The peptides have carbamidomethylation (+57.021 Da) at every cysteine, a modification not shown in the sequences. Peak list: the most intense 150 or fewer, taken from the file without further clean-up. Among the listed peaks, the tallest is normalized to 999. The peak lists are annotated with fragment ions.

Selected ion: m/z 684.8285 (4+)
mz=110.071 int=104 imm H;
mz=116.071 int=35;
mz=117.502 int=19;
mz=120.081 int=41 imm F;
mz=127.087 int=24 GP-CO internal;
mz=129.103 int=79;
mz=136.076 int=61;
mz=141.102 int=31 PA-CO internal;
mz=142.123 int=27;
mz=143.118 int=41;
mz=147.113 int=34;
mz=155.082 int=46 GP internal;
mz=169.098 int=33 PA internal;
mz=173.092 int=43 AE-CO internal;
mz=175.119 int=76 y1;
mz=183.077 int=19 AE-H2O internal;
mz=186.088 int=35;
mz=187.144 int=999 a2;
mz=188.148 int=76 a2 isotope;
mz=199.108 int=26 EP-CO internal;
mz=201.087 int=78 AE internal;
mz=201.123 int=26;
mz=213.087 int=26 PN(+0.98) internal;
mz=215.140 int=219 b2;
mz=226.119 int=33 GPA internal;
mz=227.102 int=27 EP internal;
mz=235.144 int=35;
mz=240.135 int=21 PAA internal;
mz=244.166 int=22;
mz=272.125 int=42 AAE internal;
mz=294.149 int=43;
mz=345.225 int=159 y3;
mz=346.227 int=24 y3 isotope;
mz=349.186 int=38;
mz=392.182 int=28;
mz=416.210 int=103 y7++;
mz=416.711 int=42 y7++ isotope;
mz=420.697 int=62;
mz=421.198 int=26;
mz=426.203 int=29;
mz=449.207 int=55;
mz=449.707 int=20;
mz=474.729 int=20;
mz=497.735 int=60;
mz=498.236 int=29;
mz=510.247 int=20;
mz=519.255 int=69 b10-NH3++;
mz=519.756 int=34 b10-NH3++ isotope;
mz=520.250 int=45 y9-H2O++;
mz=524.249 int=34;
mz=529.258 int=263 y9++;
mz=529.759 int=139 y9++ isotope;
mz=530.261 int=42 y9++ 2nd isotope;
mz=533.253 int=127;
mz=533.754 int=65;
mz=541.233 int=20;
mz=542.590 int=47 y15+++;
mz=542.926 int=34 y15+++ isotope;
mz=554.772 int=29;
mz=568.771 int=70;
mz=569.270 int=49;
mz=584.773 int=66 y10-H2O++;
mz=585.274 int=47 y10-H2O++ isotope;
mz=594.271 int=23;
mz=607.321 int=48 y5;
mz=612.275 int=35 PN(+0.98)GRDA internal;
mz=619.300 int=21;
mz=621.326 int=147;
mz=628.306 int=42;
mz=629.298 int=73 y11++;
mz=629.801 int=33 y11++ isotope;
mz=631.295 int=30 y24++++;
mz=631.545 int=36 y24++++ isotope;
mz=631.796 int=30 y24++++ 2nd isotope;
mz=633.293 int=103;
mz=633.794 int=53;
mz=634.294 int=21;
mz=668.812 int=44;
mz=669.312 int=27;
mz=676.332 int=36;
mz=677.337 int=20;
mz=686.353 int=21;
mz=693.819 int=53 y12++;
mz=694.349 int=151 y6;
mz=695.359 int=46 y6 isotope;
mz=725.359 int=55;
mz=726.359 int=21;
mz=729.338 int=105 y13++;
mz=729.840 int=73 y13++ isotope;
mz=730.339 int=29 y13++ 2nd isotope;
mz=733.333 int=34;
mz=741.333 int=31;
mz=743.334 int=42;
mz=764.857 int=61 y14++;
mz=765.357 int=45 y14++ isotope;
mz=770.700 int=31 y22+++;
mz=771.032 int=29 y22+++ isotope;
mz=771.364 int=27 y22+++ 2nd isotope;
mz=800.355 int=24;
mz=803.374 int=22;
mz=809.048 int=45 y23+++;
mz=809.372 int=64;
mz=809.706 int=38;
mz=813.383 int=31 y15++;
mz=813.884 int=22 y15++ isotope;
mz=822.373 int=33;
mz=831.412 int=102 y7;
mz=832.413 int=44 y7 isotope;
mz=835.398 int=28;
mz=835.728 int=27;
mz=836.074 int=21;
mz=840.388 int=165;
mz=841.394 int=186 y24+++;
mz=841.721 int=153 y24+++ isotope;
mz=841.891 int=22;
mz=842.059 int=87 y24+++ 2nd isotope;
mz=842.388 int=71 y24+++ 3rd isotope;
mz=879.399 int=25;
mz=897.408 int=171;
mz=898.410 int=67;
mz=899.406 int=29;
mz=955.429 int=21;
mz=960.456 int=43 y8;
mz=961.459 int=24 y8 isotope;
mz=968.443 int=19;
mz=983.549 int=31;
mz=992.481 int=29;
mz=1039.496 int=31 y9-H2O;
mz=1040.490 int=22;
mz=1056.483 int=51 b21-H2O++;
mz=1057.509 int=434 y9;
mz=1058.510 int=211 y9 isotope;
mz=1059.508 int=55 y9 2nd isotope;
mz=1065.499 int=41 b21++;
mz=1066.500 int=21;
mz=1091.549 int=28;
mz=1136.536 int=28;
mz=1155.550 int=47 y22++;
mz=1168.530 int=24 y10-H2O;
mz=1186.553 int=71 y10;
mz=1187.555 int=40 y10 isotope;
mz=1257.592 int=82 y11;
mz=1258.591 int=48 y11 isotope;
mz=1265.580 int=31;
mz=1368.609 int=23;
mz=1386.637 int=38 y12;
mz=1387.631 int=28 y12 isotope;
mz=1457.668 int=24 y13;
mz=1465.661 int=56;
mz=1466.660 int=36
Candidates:
- TLPN(+0.98)GRDALDGPAAEAEPEHSFDGLR	95%
Formula: C116H178N34O43
Calculated mass: 2735.2787 Da
Backbone bonds with an ion: 16 of 25
From protein: Plectin (PLEC, Q15149)
Residues: 2762-2787
Taxon: Homo sapiens
Neutral mass: 2735.285 Da

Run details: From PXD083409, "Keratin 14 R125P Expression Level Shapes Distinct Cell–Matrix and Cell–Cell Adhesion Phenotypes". Biological source: Homo sapiens. Recorded for this sample: material: integrin adhesion complexes from keratinocytes; time: 72 h culture; extract: DTBP-crosslinked integrin adhesion complex isolation, in-gel trypsin digestion. Proteins were digested with trypsin. MS used: Q Exactive HF.